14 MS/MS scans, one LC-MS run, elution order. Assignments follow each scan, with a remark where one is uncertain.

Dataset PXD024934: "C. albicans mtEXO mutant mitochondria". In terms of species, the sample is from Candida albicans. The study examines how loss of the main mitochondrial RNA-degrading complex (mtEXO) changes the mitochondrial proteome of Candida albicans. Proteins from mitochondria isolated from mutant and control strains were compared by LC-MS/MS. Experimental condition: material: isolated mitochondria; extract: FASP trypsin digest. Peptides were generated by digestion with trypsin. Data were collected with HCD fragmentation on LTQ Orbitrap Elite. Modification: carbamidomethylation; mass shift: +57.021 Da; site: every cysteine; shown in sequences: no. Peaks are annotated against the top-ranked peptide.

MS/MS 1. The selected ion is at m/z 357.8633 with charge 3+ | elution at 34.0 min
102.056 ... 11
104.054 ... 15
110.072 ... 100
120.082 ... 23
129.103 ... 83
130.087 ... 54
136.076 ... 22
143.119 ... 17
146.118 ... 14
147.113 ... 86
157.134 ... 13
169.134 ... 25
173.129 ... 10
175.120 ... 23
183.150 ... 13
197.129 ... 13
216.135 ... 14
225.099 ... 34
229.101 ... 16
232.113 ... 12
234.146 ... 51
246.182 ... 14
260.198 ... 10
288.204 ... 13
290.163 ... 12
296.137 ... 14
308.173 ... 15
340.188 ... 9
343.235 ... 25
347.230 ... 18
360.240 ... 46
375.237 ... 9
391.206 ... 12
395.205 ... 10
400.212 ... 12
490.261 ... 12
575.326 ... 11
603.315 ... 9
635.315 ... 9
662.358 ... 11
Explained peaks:
immonium M	104.054
immonium H	110.072
y1-H2O	129.103
y1-NH3	130.087
y1	147.113
y2-H2O	216.135
HS internal	225.099
PM internal	229.101
y2	234.146
GLH internal	308.173
y3	347.230
b4-H2O	391.206
GLHS internal	395.205
y7++	400.212
y5	575.326
y6	662.358
First choice: TGLHSPMISK picked at isotope +1 (prob. 99%)
Modified residues: none
Taxon: Candida albicans
Observed mass: 1070.568 Da (M+1 peak)

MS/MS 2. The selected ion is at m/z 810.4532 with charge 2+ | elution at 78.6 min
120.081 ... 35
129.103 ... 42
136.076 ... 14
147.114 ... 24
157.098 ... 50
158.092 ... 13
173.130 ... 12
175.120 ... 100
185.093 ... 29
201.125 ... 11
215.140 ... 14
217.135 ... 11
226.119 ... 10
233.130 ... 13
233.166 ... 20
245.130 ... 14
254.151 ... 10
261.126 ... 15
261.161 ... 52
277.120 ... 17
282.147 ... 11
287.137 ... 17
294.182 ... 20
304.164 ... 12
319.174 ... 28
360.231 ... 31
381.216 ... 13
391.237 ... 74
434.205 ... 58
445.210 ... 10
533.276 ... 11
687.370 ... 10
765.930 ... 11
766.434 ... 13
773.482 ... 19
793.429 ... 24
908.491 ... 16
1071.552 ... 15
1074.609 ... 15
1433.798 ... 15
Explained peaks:
y1-H2O	129.103
immonium Y	136.076
y1	147.114
a2	157.098
b2	185.093
a3	254.151
b3	282.147
b4	445.210
y14++	765.930
y14++ 13C	766.434
y7	773.482
y10	1074.609
y13	1433.798
First choice: SPPYVTAEPIITTTK picked at isotope +2 (prob. 90%)
Modified residues: none
Taxon: Candida albicans
Observed mass: 1618.892 Da (M+2 peak)

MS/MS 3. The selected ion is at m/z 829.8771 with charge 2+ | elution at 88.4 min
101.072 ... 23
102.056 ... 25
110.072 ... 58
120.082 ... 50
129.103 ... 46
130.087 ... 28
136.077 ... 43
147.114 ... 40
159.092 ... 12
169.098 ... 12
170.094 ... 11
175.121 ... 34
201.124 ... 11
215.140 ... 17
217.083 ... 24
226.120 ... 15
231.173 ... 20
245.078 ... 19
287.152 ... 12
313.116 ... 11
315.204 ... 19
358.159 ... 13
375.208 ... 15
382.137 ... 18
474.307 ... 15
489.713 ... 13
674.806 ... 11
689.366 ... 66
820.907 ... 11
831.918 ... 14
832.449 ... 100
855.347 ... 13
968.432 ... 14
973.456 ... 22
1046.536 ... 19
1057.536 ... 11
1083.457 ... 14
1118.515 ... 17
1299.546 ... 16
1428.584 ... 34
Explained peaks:
immonium E	102.056
immonium H	110.072
y2	231.173
b8	855.347
b9	968.432
b10	1083.457
b12	1299.546
b13	1428.584
First choice: SDTAVHDELDTDELV (prob. 80%)
Observed mass: 1657.740 Da

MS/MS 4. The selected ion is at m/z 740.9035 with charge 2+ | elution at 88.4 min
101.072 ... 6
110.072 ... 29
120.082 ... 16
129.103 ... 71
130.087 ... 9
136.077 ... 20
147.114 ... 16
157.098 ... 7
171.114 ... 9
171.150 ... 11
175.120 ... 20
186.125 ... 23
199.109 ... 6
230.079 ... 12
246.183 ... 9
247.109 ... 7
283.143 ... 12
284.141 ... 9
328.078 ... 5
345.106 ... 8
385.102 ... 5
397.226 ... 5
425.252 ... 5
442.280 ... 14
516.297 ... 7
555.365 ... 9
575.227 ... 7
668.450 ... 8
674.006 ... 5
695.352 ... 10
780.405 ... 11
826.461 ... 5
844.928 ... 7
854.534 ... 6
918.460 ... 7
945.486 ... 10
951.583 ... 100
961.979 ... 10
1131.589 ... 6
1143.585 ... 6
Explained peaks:
y1	175.120
b2	230.079
b3-NH3	328.078
b3	345.106
b4-NH3	385.102
PWI internal	397.226
y4-NH3	425.252
y4	442.280
y5	555.365
y6	668.450
y7	854.534
y8	951.583
First choice: DNN[+0.9840]GKPWILPAVR (prob. 95%)
Modified residues: deamidation on N3
Taxon: Candida albicans
Observed mass: 1479.792 Da

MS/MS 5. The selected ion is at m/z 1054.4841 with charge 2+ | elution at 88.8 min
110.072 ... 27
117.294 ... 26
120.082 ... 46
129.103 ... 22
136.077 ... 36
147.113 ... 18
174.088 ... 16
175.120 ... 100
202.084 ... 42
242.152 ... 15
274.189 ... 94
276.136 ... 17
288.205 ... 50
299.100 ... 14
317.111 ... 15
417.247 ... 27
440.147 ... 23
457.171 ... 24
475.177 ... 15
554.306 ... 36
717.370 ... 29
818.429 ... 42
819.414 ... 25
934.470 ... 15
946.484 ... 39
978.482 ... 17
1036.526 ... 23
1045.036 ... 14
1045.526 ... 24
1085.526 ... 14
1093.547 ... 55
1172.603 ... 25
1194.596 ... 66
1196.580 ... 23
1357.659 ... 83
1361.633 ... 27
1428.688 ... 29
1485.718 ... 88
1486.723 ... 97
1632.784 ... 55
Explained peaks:
immonium H	110.072
immonium F	120.082
immonium Y	136.077
a2	174.088
y1	175.120
b2	202.084
FQ internal	276.136
y2	288.205
b3-H2O	299.100
b3	317.111
y3	417.247
b5-H2O	457.171
b5	475.177
y4	554.306
y5	717.370
y7	946.484
y8	1093.547
y9	1194.596
y10	1357.659
y11	1428.688
y12	1485.718
y12 13C	1486.723
y13	1632.784
First choice: NSDGTFGAYTFQTYHEIR picked at isotope +1 (prob. 99%)
Modified residues: none
Taxon: Candida albicans
Observed mass: 2106.954 Da (M+1 peak)

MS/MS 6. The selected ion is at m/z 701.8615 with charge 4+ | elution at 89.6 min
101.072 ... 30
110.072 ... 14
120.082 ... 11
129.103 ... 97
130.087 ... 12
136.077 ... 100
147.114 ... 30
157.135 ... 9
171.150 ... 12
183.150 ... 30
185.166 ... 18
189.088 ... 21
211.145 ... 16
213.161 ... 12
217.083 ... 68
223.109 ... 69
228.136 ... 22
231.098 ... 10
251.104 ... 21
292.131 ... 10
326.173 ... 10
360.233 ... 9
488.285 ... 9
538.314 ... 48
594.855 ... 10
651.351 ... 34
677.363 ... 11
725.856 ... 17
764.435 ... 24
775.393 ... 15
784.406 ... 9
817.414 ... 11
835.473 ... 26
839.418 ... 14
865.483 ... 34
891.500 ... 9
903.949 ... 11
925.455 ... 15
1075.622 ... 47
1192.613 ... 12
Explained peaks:
immonium Q	101.072
immonium H	110.072
y1-H2O	129.103
y1-NH3	130.087
immonium Y	136.077
y1	147.114
a2	171.150
y4	488.285
y5	651.351
y11++	677.363
b13++	725.856
y6	764.435
b14++	775.393
y7	835.473
b15++	839.418
b9-H2O	865.483
First choice: VVKPDSASVWHEDVQQYAIYQNVK picked at isotope +1 (prob. 90%)
Modified residues: none
Taxon: Candida albicans
Observed mass: 2803.417 Da (M+1 peak)

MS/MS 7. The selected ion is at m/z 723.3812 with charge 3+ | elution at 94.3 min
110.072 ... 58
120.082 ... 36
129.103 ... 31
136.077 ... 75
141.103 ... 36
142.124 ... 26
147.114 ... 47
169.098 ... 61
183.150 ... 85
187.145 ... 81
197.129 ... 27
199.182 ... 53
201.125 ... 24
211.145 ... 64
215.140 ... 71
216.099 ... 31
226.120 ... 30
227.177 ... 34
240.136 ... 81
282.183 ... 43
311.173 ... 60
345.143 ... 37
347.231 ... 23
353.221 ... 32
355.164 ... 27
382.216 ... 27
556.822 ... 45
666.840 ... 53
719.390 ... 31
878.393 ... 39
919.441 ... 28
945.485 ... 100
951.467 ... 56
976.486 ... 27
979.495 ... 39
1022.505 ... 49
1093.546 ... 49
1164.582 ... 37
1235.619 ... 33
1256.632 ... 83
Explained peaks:
immonium H	110.072
a2	187.145
b2-H2O	197.129
b2	215.140
y16++	919.441
b10	1093.546
y11	1256.632
First choice: LTIEDLSHPSINQQDEIGR picked at isotope +3 (prob. 55%)
Observed mass: 2167.122 Da (M+3 peak)

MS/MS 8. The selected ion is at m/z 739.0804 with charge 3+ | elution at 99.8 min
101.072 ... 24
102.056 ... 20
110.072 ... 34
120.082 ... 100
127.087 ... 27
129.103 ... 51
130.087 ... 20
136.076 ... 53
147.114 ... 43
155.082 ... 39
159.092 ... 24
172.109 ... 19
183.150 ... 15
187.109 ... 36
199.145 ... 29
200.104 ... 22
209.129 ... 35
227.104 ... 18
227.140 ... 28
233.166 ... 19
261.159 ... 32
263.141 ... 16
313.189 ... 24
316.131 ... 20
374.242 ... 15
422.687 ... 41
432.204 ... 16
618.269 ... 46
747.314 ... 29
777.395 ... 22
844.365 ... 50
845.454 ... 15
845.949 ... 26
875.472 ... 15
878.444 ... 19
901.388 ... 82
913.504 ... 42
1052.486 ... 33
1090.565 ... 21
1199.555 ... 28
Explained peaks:
a1	101.072
immonium E	102.056
immonium H	110.072
y1-H2O	129.103
y1-NH3	130.087
y1	147.114
a2	172.109
b2	200.104
b3	313.189
y15++	845.454
y15++ 13C	845.949
y8	913.504
First choice: QALIVPINESHVPVAEELQK picked at isotope +1 (prob. 75%)
Observed mass: 2214.219 Da (M+1 peak)

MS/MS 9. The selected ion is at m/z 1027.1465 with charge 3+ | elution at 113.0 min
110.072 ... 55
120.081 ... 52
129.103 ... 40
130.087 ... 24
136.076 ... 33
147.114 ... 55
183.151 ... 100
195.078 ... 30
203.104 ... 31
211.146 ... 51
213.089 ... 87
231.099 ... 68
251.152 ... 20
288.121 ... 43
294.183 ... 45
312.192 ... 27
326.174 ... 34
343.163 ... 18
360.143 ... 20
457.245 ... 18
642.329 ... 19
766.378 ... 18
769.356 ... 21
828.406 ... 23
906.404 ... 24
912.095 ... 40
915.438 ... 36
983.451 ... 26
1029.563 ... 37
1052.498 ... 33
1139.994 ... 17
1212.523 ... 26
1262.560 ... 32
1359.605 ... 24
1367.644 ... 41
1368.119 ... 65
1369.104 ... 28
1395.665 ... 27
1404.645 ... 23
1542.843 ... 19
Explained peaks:
immonium H	110.072
immonium F	120.081
y1-H2O	129.103
y1-NH3	130.087
immonium Y	136.076
y1	147.114
IP-CO internal	183.151
a2	203.104
IP internal	211.146
b2-H2O	213.089
b2	231.099
y2	294.183
TIP internal	312.192
b3-H2O	326.174
y3	457.245
y5	642.329
y6	828.406
y7	915.438
y16++	983.451
y8	1052.498
y21++	1262.560
y23++	1367.644
y11	1404.645
First choice: ETIPLTNNNDGFEIDSQHHSWANYFK picked at isotope +2 (prob. 65%) / ETIPLTNN[+0.9840]NDGFEIDSQHHSWANYFK picked at isotope +1 (prob. 10%) / ETIPLTNNN[+0.9840]DGFEIDSQHHSWANYFK picked at isotope +1 (prob. 10%) / ETIPLTN[+0.9840]NNDGFEIDSQHHSWANYFK picked at isotope +1 (prob. 5%)
A deamidated peptide is hard to tell from a heavier isotope of the unmodified one.
Observed mass: 3078.418 Da (M+2 peak)

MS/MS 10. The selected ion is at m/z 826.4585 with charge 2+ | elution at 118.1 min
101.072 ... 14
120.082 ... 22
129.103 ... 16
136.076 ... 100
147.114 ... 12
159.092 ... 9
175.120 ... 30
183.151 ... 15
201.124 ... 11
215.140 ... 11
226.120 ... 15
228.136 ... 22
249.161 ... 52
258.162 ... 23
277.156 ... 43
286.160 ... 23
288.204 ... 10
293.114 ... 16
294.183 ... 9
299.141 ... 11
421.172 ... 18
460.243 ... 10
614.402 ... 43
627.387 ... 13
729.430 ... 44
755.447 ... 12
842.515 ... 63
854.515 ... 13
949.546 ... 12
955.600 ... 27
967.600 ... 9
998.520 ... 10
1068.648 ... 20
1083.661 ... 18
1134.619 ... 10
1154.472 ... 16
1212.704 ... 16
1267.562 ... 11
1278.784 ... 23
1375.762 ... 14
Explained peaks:
immonium Q	101.072
immonium Y	136.076
y1	175.120
NI internal	228.136
a2	249.161
b2	277.156
y2	288.204
YE internal	293.114
YEQ internal	421.172
y5	614.402
y6	729.430
y7	842.515
y8	955.600
y9	1083.661
y10	1212.704
y11	1375.762
First choice: IYYEQILN[+0.9840]NIVIR (prob. 98%)
Modified residues: deamidation on N8
Taxon: Candida albicans
Observed mass: 1650.902 Da

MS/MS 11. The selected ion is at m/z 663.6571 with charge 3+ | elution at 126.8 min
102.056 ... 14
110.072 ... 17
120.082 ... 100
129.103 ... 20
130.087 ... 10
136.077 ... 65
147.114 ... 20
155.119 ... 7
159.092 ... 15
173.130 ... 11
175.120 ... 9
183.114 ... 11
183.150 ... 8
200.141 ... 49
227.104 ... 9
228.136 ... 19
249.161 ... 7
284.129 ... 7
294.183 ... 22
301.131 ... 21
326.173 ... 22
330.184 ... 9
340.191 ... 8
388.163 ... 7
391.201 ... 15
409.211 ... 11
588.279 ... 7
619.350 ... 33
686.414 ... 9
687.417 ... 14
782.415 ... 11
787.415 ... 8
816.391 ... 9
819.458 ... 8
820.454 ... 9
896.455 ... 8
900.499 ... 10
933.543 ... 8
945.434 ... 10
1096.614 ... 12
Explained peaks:
immonium E	102.056
immonium H	110.072
immonium F	120.082
y1-H2O	129.103
y1-NH3	130.087
immonium Y	136.077
y1	147.114
y2	294.183
b2	301.131
PLD internal	326.173
b3	388.163
y3-H2O	391.201
y3	409.211
b5	588.279
y5	619.350
y6	782.415
b7	816.391
y7	896.455
b8	945.434
First choice: YHSLSLDEFNYPLDFK picked at isotope +1 (prob. 99%)
Modified residues: none
Taxon: Candida albicans
Observed mass: 1987.949 Da (M+1 peak)

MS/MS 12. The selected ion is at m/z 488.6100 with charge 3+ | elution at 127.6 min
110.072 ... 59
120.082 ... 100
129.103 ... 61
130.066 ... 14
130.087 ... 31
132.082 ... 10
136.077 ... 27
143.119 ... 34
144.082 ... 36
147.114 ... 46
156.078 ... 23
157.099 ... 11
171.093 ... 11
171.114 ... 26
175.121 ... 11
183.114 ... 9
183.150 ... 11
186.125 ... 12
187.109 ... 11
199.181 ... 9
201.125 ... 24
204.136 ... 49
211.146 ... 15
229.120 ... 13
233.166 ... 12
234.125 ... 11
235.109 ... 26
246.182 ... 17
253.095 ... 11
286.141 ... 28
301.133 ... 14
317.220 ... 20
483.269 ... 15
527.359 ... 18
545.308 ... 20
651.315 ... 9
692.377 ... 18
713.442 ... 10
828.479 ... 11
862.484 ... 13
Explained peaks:
immonium H	110.072
a2	129.103
y1-NH3	130.087
y1	147.114
b2	157.099
y2-H2O	186.125
y2-NH3	187.109
y2	204.136
GID internal	286.141
y3	317.220
y8++	483.269
y5	527.359
y6	713.442
First choice: VGIDIHDWPLLGK picked at isotope +1 (prob. 99%)
Modified residues: none
Taxon: Candida albicans
Observed mass: 1462.808 Da (M+1 peak)

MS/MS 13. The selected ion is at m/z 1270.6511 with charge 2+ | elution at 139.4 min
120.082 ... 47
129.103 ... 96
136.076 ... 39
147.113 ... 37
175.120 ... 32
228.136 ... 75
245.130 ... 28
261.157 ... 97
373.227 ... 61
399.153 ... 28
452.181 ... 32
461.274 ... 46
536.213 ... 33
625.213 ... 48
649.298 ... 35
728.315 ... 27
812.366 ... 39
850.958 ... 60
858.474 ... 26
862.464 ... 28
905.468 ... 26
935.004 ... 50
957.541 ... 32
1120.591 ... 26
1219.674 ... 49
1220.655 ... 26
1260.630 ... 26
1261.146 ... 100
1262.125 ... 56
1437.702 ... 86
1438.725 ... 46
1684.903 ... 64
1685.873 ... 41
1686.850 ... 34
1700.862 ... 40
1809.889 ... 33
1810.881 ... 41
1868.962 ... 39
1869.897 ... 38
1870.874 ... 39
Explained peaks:
y1-H2O	129.103
immonium Y	136.076
y1	147.113
IGG internal	228.136
y3	261.157
PEN[+0.9840]G internal	399.153
b4-H2O	452.181
y5	461.274
b6-NH3	625.213
precursor-H2O++	1260.630
precursor-NH3++	1261.146
y16	1684.903
First choice: QPEN[+0.9840]GDLVPLHELAETGLYSIGGK picked at isotope +2 (prob. 40%)
Observed mass: 2539.288 Da (M+2 peak)

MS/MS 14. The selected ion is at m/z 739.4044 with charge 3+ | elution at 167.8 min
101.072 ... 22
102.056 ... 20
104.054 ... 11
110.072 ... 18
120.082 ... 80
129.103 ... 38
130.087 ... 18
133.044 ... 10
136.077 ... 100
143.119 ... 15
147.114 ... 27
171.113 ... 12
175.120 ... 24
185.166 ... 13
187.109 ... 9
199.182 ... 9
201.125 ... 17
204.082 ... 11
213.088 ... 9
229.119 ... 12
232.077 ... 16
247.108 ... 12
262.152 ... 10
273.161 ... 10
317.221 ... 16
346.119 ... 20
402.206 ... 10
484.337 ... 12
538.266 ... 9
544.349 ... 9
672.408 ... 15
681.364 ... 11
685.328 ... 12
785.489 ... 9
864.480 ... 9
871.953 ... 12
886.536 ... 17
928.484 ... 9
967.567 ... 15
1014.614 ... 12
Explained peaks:
immonium Q	101.072
immonium E	102.056
y1-H2O	129.103
y1-NH3	130.087
a1	133.044
y1	147.114
a2	204.082
b2	232.077
y3	317.221
b3	346.119
y5	544.349
y6	672.408
y7	785.489
y8	886.536
First choice: CANIAGLTETGLQTLQNLGIK picked at isotope +1 (prob. 90%)
Modified residues: only the fixed ones
Taxon: Candida albicans
Observed mass: 2215.191 Da (M+1 peak)